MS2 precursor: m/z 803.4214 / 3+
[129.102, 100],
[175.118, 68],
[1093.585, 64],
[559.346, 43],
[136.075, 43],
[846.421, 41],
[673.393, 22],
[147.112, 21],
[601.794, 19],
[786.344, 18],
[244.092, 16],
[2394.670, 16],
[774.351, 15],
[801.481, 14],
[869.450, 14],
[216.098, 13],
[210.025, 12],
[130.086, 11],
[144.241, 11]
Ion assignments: [(129.102, "y1-18"), (130.086, "y1-17"), (136.075, "imm Y"), (147.112, "y1"), (216.098, "NE-28 internal"), (244.092, "NE internal"), (559.346, "y5"), (601.794, "b11^2"), (673.393, "y6"), (801.481, "y7"), (846.421, "b8"), (1093.585, "y9")]
Rank 1: KSNGQM(+15.99)LAINEIYEKNPTTIK 90%
Calculated monoisotopic mass: 2407.2417 Da; Precursor mass error: +0.3 ppm; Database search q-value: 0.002; Neutral mass: 2407.242 Da

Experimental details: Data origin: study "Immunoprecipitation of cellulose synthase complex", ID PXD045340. The material is from Arabidopsis thaliana. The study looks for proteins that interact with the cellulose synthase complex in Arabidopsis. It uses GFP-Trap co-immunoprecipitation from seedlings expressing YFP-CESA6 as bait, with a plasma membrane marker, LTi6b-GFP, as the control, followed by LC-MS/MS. Recorded for this sample: material: seedlings; genotype: expressing LTi6b-GFP; treatment: control bait LTi6b-GFP; time: 10 days old; extract: GFP-Trap immunoprecipitation, on-bead trypsin digest. The digestion used trypsin. Acquisition details: instrument Q Exactive, fragmentation HCD.